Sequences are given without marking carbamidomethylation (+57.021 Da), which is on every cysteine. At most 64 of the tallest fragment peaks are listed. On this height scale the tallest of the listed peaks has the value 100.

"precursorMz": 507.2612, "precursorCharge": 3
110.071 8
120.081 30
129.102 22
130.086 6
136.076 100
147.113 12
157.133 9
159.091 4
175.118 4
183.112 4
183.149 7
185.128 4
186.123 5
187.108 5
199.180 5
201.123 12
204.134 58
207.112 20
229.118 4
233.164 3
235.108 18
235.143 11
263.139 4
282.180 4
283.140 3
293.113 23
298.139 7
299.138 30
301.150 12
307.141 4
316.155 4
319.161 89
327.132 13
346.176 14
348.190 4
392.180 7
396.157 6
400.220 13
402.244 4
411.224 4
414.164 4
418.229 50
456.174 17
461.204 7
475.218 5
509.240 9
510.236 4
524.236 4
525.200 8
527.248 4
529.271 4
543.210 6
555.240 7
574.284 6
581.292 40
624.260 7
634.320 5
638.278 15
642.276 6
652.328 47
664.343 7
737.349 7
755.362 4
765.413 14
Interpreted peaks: 129.102 is y1-H2O, 130.086 is y1-NH3, 136.076 is imm Y, 147.113 is y1, 157.133 is int LA-CO, 183.112 is int SL-H2O, 185.128 is int LA, 186.123 is y2-H2O, 187.108 is y2-NH3, 201.123 is int SL, 204.134 is y2, 207.112 is int AY-CO, 229.118 is int EV, 235.108 is int AY, 235.143 is int YV-CO, 263.139 is int YV, 293.113 is int YE, 299.138 is a2, 301.150 is y3-H2O, 319.161 is y3, 327.132 is b2, 348.190 is int LAY, 392.180 is int YEV, 400.220 is y4-H2O, 418.229 is y4, 456.174 is b3, 527.248 is a4, 555.240 is b4, 581.292 is y5, 624.260 is b5-H2O, 642.276 is b5, 652.328 is y6, 737.349 is b6-H2O, 755.362 is b6, 765.413 is y7
Proposed sequence: YYEVSLLAYVN(deam)GK
ID confidence: almost certain, 99%
Mods: deamidation on N11 | Explained intensity: 78% | Measured neutral mass: 1518.762 Da | Order not shown by the fragments: none

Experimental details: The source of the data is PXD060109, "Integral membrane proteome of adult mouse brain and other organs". The origin of the sample is Mus musculus. Conditions of this sample: genotype: wild type; material: spleen; extract: integral membrane fraction (carbonate-extracted); time: adult. Peptides were generated by digestion with trypsin.